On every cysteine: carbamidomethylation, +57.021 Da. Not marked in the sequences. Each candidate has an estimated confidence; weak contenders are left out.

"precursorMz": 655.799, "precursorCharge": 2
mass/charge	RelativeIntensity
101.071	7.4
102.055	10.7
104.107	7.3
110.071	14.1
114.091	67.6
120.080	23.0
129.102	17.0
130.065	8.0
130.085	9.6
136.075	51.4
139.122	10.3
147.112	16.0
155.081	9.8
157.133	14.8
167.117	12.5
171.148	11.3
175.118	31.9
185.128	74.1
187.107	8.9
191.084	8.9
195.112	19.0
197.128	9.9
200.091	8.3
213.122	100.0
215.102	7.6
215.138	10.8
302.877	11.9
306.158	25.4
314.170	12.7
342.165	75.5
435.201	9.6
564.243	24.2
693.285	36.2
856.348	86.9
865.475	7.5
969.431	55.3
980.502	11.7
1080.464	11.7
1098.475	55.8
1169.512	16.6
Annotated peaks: y_1 (175.118); y_2 (306.158); y_3 (435.201); y_4 (564.243); y_5 (693.285); y_6 (856.348); y_7 (969.431); y_8 (1098.475); y_9 (1169.512); b_2 (213.122); b_3 (342.165); y_8-H2O (1080.464); b_2-H2O (195.112); a_1 (114.091); a_2 (185.128); a_3 (314.170); immonium E (102.055); immonium Y (136.075)
Putative peptide: (+42.01)-VAELYEEEMR - medium

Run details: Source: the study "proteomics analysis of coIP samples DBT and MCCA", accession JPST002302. In terms of species, the sample is from Mus musculus. Conditions of this sample: genotype: wild type; treatment: anti-MCCA antibody pull-down. For digestion, trypsin was used. The fragmentation method was HCD, and the measurements were made on Q Exactive.